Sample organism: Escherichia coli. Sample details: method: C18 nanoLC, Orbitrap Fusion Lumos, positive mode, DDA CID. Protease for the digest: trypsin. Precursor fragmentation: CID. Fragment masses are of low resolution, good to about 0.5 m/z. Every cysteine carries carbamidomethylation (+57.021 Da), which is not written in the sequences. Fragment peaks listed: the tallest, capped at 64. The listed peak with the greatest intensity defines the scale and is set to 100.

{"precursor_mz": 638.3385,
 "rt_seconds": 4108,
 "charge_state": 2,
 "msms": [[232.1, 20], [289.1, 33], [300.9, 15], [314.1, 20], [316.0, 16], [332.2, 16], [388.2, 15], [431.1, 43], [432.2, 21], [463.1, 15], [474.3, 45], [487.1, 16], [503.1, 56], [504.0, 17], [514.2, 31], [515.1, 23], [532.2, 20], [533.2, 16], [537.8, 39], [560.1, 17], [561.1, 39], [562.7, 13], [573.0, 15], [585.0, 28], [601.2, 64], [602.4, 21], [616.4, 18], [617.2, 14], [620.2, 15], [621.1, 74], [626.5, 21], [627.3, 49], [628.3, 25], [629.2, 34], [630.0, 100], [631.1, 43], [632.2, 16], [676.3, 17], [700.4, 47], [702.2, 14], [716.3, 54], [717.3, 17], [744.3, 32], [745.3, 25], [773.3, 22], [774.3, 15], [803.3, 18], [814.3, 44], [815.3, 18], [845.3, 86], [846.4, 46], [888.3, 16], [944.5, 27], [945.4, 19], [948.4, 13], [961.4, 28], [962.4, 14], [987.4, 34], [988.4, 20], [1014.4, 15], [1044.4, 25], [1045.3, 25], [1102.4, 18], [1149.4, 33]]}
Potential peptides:
#1 (+26.02)-ASFVTLQDVGGR [0.80]
Interpreted peaks: 845.3 y8, 503.1 y5, 627.3 b6-H2O, 846.4 y8 isotope, 431.1 b4, 987.4 b9, 629.2 p-H2O 2+, 289.1 y3, 744.3 y7, 514.2 b5-H2O, 944.5 y9, 1044.4 b10, 628.3 b6-H2O isotope, 773.3 b7, 532.2 b5, 988.4 b9 isotope, 232.1 y2, 314.1 b3-H2O, 945.4 y9 isotope, 504.0 y5 isotope, 332.2 b3, 316.0 y6 2+, 888.3 b8, 388.2 y4, 774.3 b7 isotope